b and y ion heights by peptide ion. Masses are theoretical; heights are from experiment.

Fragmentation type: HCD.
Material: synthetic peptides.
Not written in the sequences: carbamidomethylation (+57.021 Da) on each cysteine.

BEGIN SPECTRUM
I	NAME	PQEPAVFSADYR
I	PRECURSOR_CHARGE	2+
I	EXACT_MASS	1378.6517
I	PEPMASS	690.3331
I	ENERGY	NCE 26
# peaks
175.1190   2 y1
226.1186   62 b2
338.1823   37 y2
355.1612   84 b3
452.2140   1 b4
453.2092   2 y3
513.2562   8 y9++
523.2511   4 b5
524.2463   3 y4
577.7775   3 y10++
611.2784   10 y5
622.3195   9 b6
641.8068   3 y11++
758.3468   22 y6
769.3879   3 b7
857.4152   7 y7
928.4523   5 y8
1025.5051   100 y9
1042.4840   9 b10
1154.5476   41 y10
1282.6062   3 y11
END SPECTRUM

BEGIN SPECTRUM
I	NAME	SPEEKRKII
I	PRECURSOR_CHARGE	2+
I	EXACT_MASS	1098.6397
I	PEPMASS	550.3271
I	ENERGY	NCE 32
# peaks
185.0921   29 b2
245.1860   9 y2
314.1347   17 b3
373.2809   10 y3
428.2378   24 b7++
458.2847   12 y7++
484.7798   100 b8++
506.8111   91 y8++
657.4770   33 y5
786.5196   46 y6
915.5622   56 y7
END SPECTRUM

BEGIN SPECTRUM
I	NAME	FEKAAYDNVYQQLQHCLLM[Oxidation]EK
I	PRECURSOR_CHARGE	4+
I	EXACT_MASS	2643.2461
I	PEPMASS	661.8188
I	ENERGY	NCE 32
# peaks
147.1128   33 y1
212.0990   4 y3++
276.1554   11 y2
277.1183   19 b2
325.1831   4 y5++
405.2133   9 b3
413.1925   12 b7++
423.1908   19 y3
470.2140   16 b8++
473.7279   7 y7++
476.2504   12 b4
536.2748   19 y4
547.2875   16 b5
594.2992   12 y9++
607.2992   4 y14+++
658.3285   25 y10++
710.3508   16 b6
722.3578   32 y11++
741.3615   9 b18+++
803.8895   100 y12++
809.3896   21 y6
825.3777   23 b7
853.4236   18 y13++
939.4207   53 b8
946.4485   21 y7
1038.4891   18 b9
1074.5071   11 y8
1184.5748   5 y19++
1187.5912   7 y9
END SPECTRUM

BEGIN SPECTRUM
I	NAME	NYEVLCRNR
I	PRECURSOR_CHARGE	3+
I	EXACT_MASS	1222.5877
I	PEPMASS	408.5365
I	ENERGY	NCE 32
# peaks
175.1190   16 y1
223.1351   1 y3++
278.1135   2 b2
289.1619   4 y2
303.1505   7 y4++
359.6925   29 y5++
409.2267   100 y6++
445.2630   1 y3
473.7480   45 y7++
555.2797   13 y8++
605.2936   2 y4
718.3777   4 y5
END SPECTRUM

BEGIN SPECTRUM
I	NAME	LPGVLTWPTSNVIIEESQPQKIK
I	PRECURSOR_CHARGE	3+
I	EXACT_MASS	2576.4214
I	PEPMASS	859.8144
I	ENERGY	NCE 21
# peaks
367.2340   40 b4
905.9991   100 y16++
999.0388   40 y17++
1049.5626   60 y18++
1106.1046   40 y19++
END SPECTRUM

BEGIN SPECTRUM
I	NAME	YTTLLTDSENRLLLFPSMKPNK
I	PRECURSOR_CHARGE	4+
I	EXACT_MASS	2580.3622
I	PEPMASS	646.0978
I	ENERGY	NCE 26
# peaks
147.1128   9 y1
261.1557   10 y2
265.1183   36 b2
358.2085   9 y3
401.2180   73 y7++
474.7522   23 y8++
479.2500   6 b4
591.9942   10 y15+++
592.3341   11 b5
617.3439   9 y5
630.3365   13 y16+++
664.0190   68 y17+++
701.7137   96 y18+++
704.3760   14 y6
739.4084   35 y19+++
760.9014   10 b13++
773.0910   100 y20+++
801.4287   97 y7
806.7736   25 y21+++
887.4876   13 y15++
895.4407   6 b8
945.0011   15 y16++
948.4971   17 y8
995.5250   47 y17++
1052.0670   26 y18++
1061.5812   16 y9
1407.7114   6 b12
END SPECTRUM

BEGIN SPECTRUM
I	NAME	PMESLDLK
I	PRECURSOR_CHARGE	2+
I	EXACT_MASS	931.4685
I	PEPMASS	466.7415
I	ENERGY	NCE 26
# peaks
147.1128   24 y1
229.1005   33 b2
260.1969   100 y2
358.1431   21 b3
375.2238   7 y3
418.2151   2 y7++
488.3079   4 y4
558.2592   5 b5
575.3399   21 y5
673.2861   60 b6
704.3825   90 y6
786.3702   2 b7
835.4230   86 y7
END SPECTRUM

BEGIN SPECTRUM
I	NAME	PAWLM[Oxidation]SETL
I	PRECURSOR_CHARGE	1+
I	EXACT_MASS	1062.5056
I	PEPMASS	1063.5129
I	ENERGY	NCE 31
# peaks
169.0972   18 b2
233.1496   3 y2
355.1765   100 b3
362.1922   1 y3
449.2242   3 y4
468.2605   51 b4
596.2596   8 y5
615.2960   27 b5
702.3279   12 b6
709.3437   6 y6
831.3705   19 b7
895.4230   3 y7
932.4182   10 b8
END SPECTRUM

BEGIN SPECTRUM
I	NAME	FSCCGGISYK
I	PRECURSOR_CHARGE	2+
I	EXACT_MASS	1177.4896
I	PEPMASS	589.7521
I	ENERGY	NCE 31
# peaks
147.1128   44 y1
235.1077   28 b2
310.1761   19 y2
397.2082   50 y3
472.7019   44 y8++
516.2179   13 y9++
567.3137   19 y5
624.3351   71 y6
784.3658   100 y7
944.3964   93 y8
1031.4285   72 y9
END SPECTRUM